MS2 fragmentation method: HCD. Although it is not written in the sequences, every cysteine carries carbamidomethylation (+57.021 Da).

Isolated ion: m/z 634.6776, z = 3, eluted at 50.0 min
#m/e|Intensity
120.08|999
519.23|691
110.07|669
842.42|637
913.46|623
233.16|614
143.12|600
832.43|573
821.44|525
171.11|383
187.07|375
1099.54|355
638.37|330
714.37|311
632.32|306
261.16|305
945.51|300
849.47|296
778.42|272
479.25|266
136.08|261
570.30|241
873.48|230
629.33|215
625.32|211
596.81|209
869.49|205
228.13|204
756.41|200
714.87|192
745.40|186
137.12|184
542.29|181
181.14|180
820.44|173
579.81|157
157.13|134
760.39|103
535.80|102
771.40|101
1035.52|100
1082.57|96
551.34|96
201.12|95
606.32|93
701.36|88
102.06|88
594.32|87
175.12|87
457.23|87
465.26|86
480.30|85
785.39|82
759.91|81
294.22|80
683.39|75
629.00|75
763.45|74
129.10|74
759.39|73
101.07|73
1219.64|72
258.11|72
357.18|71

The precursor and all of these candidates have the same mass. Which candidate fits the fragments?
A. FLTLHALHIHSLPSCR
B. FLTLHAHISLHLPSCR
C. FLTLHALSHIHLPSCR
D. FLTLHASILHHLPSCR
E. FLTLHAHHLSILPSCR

E fits best. Series b and y, matched ions: 8 for A, 10 for B, 8 for C, 8 for D and 15 for E.

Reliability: confident
Annotated peaks: immonium H = 110.07, immonium F = 120.08, y1 = 175.12, internal LS = 201.12, a2 = 233.16, b2 = 261.16, b8^2 = 479.25, y4 = 519.23, b9^2 = 535.80, b10-H2O^2 = 570.30, precursor-NH3^3 = 629.00, y5 = 632.32, b6 = 683.39, y12^2 = 714.37, y6 = 745.40, b7 = 820.44, y14^2 = 821.44, y7 = 832.43, y8 = 945.51, y9 = 1082.57, y10 = 1219.64